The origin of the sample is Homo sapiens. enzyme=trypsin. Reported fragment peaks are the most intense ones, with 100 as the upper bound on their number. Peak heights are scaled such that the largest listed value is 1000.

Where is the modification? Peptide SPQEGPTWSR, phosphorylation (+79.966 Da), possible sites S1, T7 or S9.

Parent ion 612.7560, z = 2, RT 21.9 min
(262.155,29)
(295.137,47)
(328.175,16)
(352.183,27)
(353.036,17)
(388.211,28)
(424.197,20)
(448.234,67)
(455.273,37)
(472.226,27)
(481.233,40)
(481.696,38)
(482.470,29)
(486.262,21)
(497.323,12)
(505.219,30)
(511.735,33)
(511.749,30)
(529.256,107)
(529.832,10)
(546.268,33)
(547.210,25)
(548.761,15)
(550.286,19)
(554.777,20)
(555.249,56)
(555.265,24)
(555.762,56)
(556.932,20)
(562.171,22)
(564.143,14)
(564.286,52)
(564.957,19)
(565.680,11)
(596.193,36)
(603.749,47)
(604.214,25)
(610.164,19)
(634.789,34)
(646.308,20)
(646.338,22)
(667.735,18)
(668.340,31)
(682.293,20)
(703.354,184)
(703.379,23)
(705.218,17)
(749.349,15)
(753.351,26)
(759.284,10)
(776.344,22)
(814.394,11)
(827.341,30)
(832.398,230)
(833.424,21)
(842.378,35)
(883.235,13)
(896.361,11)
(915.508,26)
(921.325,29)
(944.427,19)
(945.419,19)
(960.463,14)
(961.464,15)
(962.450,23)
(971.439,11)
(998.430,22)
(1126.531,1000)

Fits S1, not T7: y9(2+) at 529.256, y6 at 703.354 and y7 at 832.398. Modification at S1 explains y9(2+) at 529.256, y6 at 703.354 and y7 at 832.398; modification at S9 does not. The answer is S1, corresponding to S[Phospho]PQEGPTWSR.

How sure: 99%
Identified fragments:
y2	262.16
b3-H3PO4	295.14
y6(2+)	352.18
y3	448.23
y8-NH3(2+)	472.23
y9(2+)	529.26
p-H2O(2+)	603.75
y5	646.34
y6	703.35
b7-H2O	759.28
y7-H2O	814.39
y7	832.40
y8	960.46
y8 M+1	961.46